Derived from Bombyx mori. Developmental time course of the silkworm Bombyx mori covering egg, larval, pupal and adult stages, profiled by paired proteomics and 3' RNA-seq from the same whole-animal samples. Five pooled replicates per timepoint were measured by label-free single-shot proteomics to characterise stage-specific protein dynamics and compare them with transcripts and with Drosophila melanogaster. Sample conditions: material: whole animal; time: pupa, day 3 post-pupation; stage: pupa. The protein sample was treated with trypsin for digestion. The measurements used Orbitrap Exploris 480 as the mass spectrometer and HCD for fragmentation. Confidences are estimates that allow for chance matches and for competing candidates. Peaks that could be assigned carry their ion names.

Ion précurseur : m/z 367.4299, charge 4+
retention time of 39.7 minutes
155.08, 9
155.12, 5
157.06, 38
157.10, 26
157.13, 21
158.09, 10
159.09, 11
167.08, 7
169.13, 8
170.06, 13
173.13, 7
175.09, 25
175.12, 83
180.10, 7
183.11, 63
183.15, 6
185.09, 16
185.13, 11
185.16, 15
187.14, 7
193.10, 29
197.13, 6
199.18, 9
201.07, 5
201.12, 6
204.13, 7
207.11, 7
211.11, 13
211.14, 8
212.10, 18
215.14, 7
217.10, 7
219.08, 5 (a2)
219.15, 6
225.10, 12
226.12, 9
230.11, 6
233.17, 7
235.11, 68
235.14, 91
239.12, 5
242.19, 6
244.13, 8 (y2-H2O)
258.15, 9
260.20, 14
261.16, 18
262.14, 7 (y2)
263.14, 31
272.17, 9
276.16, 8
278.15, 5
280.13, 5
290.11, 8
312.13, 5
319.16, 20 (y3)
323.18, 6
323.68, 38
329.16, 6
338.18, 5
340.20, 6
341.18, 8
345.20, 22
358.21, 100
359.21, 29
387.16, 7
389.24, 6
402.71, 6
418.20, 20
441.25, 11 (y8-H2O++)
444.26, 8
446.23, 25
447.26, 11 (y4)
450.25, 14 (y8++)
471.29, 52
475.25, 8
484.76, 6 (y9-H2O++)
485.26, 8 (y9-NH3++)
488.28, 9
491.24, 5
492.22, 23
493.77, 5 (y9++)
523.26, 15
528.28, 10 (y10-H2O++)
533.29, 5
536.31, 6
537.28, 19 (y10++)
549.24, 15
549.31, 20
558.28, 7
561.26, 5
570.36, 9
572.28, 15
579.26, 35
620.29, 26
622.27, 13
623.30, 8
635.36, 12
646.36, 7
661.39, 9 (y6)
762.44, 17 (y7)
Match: MDFSSHTTLKGDK
Confidence in the match: fairly confident
Formula: C62H99N17O22S
Calculated monoisotopic mass: 1465.6871 Da
Cleavages seen: 8 of 12
Neutral mass: 1465.690 Da
Residues whose order the peaks leave open: M1-F3, T8-L9, D12-K13